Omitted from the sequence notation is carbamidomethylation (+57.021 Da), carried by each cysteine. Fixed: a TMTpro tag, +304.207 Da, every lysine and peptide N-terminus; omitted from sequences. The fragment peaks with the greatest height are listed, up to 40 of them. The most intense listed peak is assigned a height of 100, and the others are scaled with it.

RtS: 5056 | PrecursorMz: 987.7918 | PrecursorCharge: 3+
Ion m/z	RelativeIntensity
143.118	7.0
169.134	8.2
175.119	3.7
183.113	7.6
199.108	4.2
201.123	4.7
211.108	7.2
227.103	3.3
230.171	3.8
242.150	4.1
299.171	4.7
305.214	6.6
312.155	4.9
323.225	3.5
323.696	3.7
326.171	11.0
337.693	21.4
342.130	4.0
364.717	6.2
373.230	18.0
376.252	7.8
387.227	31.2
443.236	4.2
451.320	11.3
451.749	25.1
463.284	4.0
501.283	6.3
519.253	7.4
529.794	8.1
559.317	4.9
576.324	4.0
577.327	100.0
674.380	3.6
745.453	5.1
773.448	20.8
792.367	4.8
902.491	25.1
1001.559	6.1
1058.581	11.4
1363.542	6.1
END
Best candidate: ASNPVEVGIQVTPEDDDCLS[Phospho]TSSR at M+1
Estimated confidence: doubtful
Other contenders: ASNPVEVGIQVTPEDDDCLSTS[Phospho]SR at M+1 (doubtful); ASNPVEVGIQVTPEDDDCLSTSS[Phospho]R at M+1 (doubtful); ASNPVEVGIQVTPEDDDCLST[Phospho]SSR at M+1 (doubtful)
From protein: BCL11 transcription factor A (Bcl11a, Q9QYE3)
Position in protein: 95-118
Protein's organism: Mus musculus
Precursor neutral mass: 2960.354 Da (M+1 peak)
Marked peaks (top candidate): [(175.119, "y1"), (183.113, "int VT-H2O"), (199.108, "int TP"), (201.123, "int VT"), (227.103, "int PE"), (242.150, "int IQ"), (299.171, "int GIQ"), (305.214, "cleaved tag"), (326.171, "int PVE"), (342.130, "int PED"), (376.252, "b1"), (463.284, "b2"), (519.253, "y5-H3PO4"), (559.317, "b3-H2O"), (577.327, "b3"), (674.380, "b4"), (745.453, "a5"), (773.448, "b5"), (792.367, "y7-H3PO4"), (902.491, "b6"), (1001.559, "b7"), (1058.581, "b8"), (1363.542, "y12-H3PO4")]

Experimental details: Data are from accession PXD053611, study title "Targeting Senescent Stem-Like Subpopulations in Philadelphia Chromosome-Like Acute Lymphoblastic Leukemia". Origin (species): Mus musculus. Experimental condition: run type: fraction series; material: leukemia cells from xenograft; health: CRLF2-rearranged Ph-like B-cell acute lymphoblastic leukemia; treatment: ruxolitinib in vivo; extract: TiO2 phosphopeptide enrichment; mixed channels: ruxolitinib 0, 3, 7, 28, 56 days in two xenograft models; fraction: 18. Digestion: trypsin. Spectra from Q Exactive HF, fragmentation method HCD.